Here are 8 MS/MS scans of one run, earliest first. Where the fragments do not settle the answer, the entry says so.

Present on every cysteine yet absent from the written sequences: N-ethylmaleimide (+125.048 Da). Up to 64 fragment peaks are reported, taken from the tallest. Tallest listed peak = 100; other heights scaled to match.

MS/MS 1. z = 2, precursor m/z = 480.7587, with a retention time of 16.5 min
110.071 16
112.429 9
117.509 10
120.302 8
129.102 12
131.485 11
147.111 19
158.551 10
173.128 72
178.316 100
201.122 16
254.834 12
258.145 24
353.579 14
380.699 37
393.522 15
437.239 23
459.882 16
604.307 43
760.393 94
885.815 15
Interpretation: SLGVGREDK
Estimated confidence: 85%
Runners-up: other 15%
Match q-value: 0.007; Organism: Rhodotorula toruloides; Precursor neutral mass: 959.503 Da; Residues whose order the peaks leave open: G5-D8
Fragment annotation:
110.071 16 ?
112.429 9 ?
117.509 10 ?
120.302 8 ?
129.102 12 y1-H2O+
131.485 11 ?
147.111 19 y1+
158.551 10 ?
173.128 72 a2+
178.316 100 ?
201.122 16 b2+
254.834 12 ?
258.145 24 b3+
353.579 14 ?
380.699 37 y7++
393.522 15 ?
437.239 23 y8++
459.882 16 ?
604.307 43 y5+
760.393 94 y7+
885.815 15 ?

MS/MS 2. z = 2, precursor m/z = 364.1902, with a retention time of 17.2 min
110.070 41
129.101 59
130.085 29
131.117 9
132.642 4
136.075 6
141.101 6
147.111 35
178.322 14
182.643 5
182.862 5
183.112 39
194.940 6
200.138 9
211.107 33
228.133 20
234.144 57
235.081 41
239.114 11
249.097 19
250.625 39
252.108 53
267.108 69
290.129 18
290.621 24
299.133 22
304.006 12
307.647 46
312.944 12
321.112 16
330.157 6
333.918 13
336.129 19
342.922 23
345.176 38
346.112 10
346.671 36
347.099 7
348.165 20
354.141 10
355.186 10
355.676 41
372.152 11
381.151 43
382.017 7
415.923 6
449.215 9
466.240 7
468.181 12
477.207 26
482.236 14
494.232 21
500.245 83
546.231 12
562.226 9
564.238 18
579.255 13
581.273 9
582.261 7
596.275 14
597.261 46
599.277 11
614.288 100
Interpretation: no confident match
Precursor neutral mass: 726.366 Da

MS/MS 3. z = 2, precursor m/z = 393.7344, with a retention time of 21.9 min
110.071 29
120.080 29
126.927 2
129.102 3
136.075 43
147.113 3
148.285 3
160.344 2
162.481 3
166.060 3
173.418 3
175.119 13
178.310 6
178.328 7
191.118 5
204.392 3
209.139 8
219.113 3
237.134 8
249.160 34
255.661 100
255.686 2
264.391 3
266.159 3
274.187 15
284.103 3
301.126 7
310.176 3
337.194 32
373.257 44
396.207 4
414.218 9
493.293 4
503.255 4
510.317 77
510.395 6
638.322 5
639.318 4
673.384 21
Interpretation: no reliable match
Precursor neutral mass: 785.454 Da

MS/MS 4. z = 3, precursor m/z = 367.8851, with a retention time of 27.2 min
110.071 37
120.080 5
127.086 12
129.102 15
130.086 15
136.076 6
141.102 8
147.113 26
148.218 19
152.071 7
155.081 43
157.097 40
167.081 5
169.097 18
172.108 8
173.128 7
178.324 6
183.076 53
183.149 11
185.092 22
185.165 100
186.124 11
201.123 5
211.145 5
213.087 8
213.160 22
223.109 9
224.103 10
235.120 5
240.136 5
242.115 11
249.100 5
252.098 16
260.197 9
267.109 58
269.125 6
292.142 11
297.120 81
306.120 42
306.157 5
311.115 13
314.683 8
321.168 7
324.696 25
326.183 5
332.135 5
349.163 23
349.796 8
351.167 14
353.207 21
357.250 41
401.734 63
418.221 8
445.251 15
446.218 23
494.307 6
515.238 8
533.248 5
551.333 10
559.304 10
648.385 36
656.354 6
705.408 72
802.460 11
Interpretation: unassigned
Precursor neutral mass: 1100.633 Da

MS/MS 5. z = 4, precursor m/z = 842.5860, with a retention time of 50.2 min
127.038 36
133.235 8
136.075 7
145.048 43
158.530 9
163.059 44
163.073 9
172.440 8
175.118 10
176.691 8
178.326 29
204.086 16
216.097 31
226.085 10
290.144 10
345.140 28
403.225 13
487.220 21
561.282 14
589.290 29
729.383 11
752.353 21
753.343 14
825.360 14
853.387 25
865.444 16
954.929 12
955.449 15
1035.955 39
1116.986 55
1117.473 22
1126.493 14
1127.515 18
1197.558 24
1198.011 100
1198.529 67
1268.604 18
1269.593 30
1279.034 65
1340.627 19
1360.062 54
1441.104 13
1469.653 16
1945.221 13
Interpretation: unknown
Precursor neutral mass: 3366.315 Da

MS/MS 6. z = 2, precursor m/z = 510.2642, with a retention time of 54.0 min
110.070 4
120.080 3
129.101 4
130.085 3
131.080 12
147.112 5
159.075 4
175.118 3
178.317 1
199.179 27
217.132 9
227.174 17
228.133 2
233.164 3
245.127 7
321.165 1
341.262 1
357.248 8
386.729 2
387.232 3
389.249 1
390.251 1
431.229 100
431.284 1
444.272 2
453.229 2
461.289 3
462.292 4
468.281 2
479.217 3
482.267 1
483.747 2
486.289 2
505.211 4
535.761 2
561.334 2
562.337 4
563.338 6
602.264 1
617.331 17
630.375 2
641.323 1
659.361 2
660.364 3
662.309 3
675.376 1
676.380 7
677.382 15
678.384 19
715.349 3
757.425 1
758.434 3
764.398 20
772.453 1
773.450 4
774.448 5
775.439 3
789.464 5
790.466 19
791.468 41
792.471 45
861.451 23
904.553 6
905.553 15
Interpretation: SAPFMEPLK
Estimated confidence: 95%
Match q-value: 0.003; Precursor neutral mass: 1018.514 Da; Residues whose order the peaks leave open: S1-A2, P7-L8
Fragment annotation:
110.070 4 ?
120.080 3 imm(F)
129.101 4 y1-H2O+
130.085 3 y1-NH3+
131.080 12 a2+
147.112 5 y1+
159.075 4 b2+
175.118 3 ?
178.317 1 ?
199.179 27 ?
217.132 9 ?
227.174 17 ?
228.133 2 a3+
233.164 3 ?
245.127 7 ?
321.165 1 ?
341.262 1 ?
357.248 8 y3+
386.729 2 ?
387.232 3 ?
389.249 1 ?
390.251 1 ?
431.229 100 y7++
431.284 1 ?
444.272 2 ?
453.229 2 ?
461.289 3 ?
462.292 4 ?
468.281 2 y4-H2O+
479.217 3 ?
482.267 1 ?
483.747 2 ?
486.289 2 y4+
505.211 4 int PFME
535.761 2 ?
561.334 2 ?
562.337 4 ?
563.338 6 ?
602.264 1 int PFMEP
617.331 17 y5+
630.375 2 ?
641.323 1 ?
659.361 2 ?
660.364 3 ?
662.309 3 ?
675.376 1 ?
676.380 7 ?
677.382 15 ?
678.384 19 ?
715.349 3 int PFMEPL
757.425 1 ?
758.434 3 ?
764.398 20 y6+
772.453 1 ?
773.450 4 ?
774.448 5 ?
775.439 3 ?
789.464 5 ?
790.466 19 ?
791.468 41 ?
792.471 45 ?
861.451 23 y7+
904.553 6 ?
905.553 15 ?

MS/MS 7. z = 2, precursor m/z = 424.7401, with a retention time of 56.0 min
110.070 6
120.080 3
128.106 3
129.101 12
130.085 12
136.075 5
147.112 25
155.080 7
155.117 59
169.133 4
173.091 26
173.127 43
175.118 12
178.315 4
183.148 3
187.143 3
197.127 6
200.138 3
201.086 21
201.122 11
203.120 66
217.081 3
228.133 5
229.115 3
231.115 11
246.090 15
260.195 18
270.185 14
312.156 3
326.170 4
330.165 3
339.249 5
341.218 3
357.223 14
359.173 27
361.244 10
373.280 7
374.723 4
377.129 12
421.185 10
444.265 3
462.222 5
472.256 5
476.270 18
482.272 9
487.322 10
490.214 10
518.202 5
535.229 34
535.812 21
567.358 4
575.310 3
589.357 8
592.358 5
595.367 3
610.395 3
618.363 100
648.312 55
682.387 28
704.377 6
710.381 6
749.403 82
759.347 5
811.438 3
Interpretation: VMMNILK
Estimated confidence: 65%
Runners-up: VMMNLLK 30%
The sequence fits with Ile and with Leu.
Precursor neutral mass: 847.466 Da
Fragment annotation (top candidate):
110.070 6 ?
120.080 3 ?
128.106 3 ?
129.101 12 y1-H2O+
130.085 12 y1-NH3+
136.075 5 ?
147.112 25 y1+
155.080 7 ?
155.117 59 ?
169.133 4 ?
173.091 26 ?
173.127 43 ?
175.118 12 ?
178.315 4 ?
183.148 3 ?
187.143 3 ?
197.127 6 ?
200.138 3 ?
201.086 21 ?
201.122 11 ?
203.120 66 a2+
217.081 3 ?
228.133 5 ?
229.115 3 ?
231.115 11 b2+
246.090 15 ?
260.195 18 y2+
270.185 14 ?
312.156 3 ?
326.170 4 ?
330.165 3 ?
339.249 5 ?
341.218 3 int NIL
357.223 14 ?
359.173 27 int MNI
361.244 10 ?
373.280 7 y3+
374.723 4 ?
377.129 12 int MMN
421.185 10 ?
444.265 3 ?
462.222 5 ?
472.256 5 int MNIL
476.270 18 ?
482.272 9 ?
487.322 10 y4+
490.214 10 int MMNI
518.202 5 ?
535.229 34 ?
535.812 21 ?
567.358 4 ?
575.310 3 ?
589.357 8 ?
592.358 5 ?
595.367 3 ?
610.395 3 ?
618.363 100 y5+
648.312 55 ?
682.387 28 ?
704.377 6 ?
710.381 6 ?
749.403 82 y6+
759.347 5 ?
811.438 3 ?

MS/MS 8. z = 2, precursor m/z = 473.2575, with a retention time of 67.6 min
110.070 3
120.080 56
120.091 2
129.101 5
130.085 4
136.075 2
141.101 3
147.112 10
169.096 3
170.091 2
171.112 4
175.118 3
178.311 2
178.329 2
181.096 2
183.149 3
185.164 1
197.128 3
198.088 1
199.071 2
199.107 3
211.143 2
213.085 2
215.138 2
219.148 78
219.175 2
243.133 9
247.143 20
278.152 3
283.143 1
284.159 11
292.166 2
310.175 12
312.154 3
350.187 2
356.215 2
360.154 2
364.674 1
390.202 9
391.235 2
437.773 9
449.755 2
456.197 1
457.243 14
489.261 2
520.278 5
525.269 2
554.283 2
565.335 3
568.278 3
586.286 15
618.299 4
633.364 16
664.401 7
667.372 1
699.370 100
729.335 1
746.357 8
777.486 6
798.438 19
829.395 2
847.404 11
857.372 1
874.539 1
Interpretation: FVIEFYK
Estimated confidence: 98%
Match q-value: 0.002; Precursor neutral mass: 944.500 Da; Residues whose order the peaks leave open: none
Fragment annotation:
110.070 3 ?
120.080 56 imm(F)
120.091 2 ?
129.101 5 y1-H2O+
130.085 4 y1-NH3+
136.075 2 imm(Y)
141.101 3 ?
147.112 10 y1+
169.096 3 ?
170.091 2 ?
171.112 4 ?
175.118 3 ?
178.311 2 ?
178.329 2 ?
181.096 2 ?
183.149 3 ?
185.164 1 ?
197.128 3 ?
198.088 1 ?
199.071 2 ?
199.107 3 ?
211.143 2 ?
213.085 2 ?
215.138 2 int IE-CO
219.148 78 a2+
219.175 2 ?
243.133 9 int IE
247.143 20 b2+
278.152 3 ?
283.143 1 ?
284.159 11 ?
292.166 2 y2-H2O+
310.175 12 y2+
312.154 3 ?
350.187 2 y5++
356.215 2 ?
360.154 2 ?
364.674 1 ?
390.202 9 int IEF
391.235 2 ?
437.773 9 ?
449.755 2 ?
456.197 1 ?
457.243 14 y3+
489.261 2 ?
520.278 5 ?
525.269 2 ?
554.283 2 ?
565.335 3 ?
568.278 3 y4-H2O+
586.286 15 y4+
618.299 4 ?
633.364 16 ?
664.401 7 ?
667.372 1 ?
699.370 100 y5+
729.335 1 ?
746.357 8 ?
777.486 6 ?
798.438 19 y6+
829.395 2 ?
847.404 11 ?
857.372 1 ?
874.539 1 ?

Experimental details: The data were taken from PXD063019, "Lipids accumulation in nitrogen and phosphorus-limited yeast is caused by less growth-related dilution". The study covers Yarrowia lipolytica and Rhodotorula toruloides. The sample: strain: IFO0880; material: cells; method: label-free data-dependent acquisition, Orbitrap Fusion Lumos. Peptides were produced with trypsin as the protease. Fragmentation mode: HCD.